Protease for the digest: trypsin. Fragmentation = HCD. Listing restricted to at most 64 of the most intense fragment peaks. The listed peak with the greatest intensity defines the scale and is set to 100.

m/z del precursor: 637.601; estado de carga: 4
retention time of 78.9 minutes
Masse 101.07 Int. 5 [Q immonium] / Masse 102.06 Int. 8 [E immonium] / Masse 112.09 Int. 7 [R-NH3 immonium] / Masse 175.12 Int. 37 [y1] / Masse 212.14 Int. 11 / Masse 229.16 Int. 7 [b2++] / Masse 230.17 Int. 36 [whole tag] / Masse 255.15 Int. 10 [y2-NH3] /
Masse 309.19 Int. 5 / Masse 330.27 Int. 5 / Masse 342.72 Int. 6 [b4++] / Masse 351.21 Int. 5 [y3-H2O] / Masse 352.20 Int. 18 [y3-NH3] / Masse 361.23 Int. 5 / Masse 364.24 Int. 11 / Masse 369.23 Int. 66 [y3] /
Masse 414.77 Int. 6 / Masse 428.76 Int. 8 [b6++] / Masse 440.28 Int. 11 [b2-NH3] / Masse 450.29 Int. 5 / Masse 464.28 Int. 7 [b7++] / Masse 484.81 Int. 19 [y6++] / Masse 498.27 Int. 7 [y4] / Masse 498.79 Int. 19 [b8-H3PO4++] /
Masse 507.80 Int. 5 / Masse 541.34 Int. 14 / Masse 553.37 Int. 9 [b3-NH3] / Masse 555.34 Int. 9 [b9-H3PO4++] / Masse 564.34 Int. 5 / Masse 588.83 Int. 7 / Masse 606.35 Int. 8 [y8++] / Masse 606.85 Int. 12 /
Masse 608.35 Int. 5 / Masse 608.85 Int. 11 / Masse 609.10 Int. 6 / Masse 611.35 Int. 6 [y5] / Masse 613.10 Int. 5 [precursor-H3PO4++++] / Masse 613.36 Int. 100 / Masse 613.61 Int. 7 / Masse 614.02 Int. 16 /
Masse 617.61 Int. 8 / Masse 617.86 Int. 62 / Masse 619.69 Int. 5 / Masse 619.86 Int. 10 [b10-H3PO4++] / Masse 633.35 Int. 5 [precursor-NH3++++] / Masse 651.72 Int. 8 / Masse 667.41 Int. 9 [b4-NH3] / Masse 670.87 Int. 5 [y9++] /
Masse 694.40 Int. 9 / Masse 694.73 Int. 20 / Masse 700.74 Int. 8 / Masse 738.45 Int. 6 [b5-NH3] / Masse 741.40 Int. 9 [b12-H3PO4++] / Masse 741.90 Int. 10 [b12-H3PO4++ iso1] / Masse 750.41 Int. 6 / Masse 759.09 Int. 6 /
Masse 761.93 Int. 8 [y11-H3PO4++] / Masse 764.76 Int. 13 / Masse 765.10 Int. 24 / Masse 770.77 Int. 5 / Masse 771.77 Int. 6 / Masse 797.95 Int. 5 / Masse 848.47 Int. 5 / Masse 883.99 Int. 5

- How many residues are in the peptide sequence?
  The peptide has 18 residues.

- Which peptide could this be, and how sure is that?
  - [TMT6plex]-ARLNATAS[Phospho]LEQDK[TMT6plex]IEPPR: 0.98

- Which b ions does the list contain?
  b2, b4, b6 and b7.